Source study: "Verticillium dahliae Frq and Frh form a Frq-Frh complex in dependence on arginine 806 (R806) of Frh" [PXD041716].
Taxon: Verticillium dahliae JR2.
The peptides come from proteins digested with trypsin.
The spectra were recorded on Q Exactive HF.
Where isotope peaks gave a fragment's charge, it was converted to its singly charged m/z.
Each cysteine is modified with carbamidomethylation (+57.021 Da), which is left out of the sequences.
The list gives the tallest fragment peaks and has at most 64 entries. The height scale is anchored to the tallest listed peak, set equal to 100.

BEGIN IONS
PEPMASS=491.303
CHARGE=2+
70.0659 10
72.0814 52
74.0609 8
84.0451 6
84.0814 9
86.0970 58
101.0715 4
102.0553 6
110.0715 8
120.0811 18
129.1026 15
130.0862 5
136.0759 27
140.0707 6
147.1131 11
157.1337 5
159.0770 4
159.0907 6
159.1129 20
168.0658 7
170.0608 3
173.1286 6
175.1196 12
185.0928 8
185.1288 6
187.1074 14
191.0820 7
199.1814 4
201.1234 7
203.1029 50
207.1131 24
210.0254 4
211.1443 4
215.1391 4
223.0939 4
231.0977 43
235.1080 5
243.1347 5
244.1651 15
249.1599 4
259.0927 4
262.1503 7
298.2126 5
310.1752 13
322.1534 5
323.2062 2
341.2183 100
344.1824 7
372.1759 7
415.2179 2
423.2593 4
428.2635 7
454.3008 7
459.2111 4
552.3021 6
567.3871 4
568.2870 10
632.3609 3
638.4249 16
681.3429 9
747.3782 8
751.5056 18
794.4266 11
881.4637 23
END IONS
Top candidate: TELALLPPK
ID confidence: 99%
Elemental formula: C46H80N10O13 | Calculated monoisotopic mass: 980.5906 Da | From protein: Methylcrotonoyl-CoA carboxylase subunit alpha (BJF96_g6294, A0A2J8FHI3) | Observed mass: 980.591 Da
Interpreted peaks: 70.0659 -> imm P | 74.0609 -> a1 | 84.0451 -> imm E-H2O | 84.0814 -> imm K-NH3 | 86.0970 -> imm L/I | 102.0553 -> imm E | 129.1026 -> y1-H2O | 130.0862 -> y1-NH3 | 147.1131 -> y1 | 157.1337 -> internal LA-CO | 185.1288 -> internal LA | 203.1029 -> a2 | 211.1443 -> internal LP | 215.1391 -> internal EL-CO | 231.0977 -> b2 | 243.1347 -> internal EL | 244.1651 -> y2 | 298.2126 -> internal LAL | 323.2062 -> y3-H2O | 341.2183 -> y3 | 344.1824 -> b3 | 415.2179 -> b4 | 454.3008 -> y4 | 567.3871 -> y5 | 638.4249 -> y6 | 751.5056 -> y7